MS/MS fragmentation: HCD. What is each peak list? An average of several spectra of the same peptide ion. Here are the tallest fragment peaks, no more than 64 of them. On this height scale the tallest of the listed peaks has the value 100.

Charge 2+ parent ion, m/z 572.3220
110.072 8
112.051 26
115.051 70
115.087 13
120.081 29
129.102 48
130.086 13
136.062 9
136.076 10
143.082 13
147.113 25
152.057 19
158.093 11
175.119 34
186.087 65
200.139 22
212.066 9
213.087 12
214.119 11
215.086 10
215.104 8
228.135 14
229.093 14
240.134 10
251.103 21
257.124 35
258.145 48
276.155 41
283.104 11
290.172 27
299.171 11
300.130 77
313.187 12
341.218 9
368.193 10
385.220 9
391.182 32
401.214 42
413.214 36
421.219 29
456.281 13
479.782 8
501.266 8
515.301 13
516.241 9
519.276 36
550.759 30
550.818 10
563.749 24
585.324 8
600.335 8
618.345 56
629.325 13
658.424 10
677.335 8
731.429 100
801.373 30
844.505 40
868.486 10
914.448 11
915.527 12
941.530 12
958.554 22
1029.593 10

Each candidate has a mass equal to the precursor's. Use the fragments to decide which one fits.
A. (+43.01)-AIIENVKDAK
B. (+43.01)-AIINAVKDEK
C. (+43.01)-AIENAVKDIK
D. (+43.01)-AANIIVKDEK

Candidate D, (+43.01)-AANIIVKDEK.

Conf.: 0.99
Peaks accounted for: b1 (115.051), y1-H2O (129.102), y1-NH3 (130.086), y1 (147.113), a2 (158.093), b2 (186.087), internal-NI-CO (200.139), internal-NI (228.135), y2-H2O (258.145), y2 (276.155), b3-NH3 (283.104), internal-ANI (299.171), b3 (300.130), internal-NII (341.218), a4 (385.220), y3 (391.182), b4 (413.214), internal-IVKD (456.281), y8^2 (479.782), y4-H2O (501.266), y9^2 (515.301), y4 (519.276), y5-H2O (600.335), y5 (618.345), y6 (731.429), b8 (868.486), y8-NH3 (941.530), y8 (958.554), y9 (1029.593)